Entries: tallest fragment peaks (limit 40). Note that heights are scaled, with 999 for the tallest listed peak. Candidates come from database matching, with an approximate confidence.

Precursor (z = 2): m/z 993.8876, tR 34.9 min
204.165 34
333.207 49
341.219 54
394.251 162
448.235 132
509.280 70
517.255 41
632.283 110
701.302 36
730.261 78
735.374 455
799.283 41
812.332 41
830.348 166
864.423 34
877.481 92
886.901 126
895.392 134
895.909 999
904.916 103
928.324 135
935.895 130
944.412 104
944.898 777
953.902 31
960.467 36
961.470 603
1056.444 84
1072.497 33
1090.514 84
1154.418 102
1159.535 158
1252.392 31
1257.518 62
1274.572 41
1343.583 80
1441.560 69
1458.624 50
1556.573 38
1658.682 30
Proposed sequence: K(+4)AEDS(ph)DS(ph)EPEPEDNVR(+6)
Estimated probability: 99%
Mods: a SILAC label on K1, phosphorylation on S5, phosphorylation on S7 and a heavy SILAC label on R16; Theoretical neutral mass: 1985.7538 Da; Precursor mass error: +3.5 ppm; Matched intensity: 59%; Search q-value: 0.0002; Taxon: Homo sapiens
Peak labels:
- 394.251: y3+
- 509.280: y4+
- 735.374: y6+
- 864.423: y7+
- 961.470: y8+
- 1090.514: y9+
- 1257.518: y10+
- 204.165: b2+
- 333.207: b3+
- 448.235: b4+
- 730.261: b6+
- 1252.392: b10+
- 1072.497: y9-H2O+
- 1159.535: y10-H3PO4+
- 1274.572: y11-H3PO4+
- 1441.560: y12-H3PO4+
- 517.255: b5-H3PO4+
- 632.283: b6-H3PO4+
- 799.283: b7-H3PO4+
- 928.324: b8-H3PO4+
- 1154.418: b10-H3PO4+
- 944.898: precursor-H3PO4++

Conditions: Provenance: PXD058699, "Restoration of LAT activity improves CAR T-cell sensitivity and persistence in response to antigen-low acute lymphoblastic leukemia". Sample source (organism): Homo sapiens. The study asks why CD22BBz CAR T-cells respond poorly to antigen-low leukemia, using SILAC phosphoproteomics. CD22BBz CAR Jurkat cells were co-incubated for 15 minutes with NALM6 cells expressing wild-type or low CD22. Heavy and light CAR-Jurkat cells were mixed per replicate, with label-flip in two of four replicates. Conditions of this sample: strain: Jurkat (CD22BBz CAR clone) co-incubated with NALM6; material: cells; time: 15 min co-incubation; extract: phosphopeptides (TiO2 and Fe-NTA enrichment); fraction: high pH fraction 11. Peptides were generated by digestion with trypsin. Peptides were fragmented with HCD and the spectra were recorded on Q Exactive HF-X.